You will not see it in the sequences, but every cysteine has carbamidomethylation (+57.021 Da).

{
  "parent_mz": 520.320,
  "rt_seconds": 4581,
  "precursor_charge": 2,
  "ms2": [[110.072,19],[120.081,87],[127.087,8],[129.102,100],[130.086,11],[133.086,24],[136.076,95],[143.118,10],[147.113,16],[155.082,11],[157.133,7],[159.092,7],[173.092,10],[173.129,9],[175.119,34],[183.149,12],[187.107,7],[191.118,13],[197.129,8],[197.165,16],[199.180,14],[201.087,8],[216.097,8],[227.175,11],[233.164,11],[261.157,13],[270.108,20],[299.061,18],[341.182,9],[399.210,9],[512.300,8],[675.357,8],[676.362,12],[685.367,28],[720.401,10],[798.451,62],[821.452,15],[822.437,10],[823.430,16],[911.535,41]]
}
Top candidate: KLLSYFIR - 0.99
PTMs: none; Molecular formula: C51H82N12O11; Matched intensity: 45%; Backbone bonds with an ion: 4 of 7; Measured neutral mass: 1038.625 Da; Order not fixed by the main ion series: S4-I7
Peak identities:
136.076	immonium Y
120.081	immonium F
798.451	y6
911.535	y7
175.119	y1
685.367	y5
199.180	int LL-CO
227.175	int LL

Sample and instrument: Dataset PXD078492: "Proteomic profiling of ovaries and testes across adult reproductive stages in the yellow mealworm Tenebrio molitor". The sample was sourced from Tenebrio molitor. Cleavage enzyme: trypsin. The spectra come from Q Exactive HF, and fragmentation was by HCD.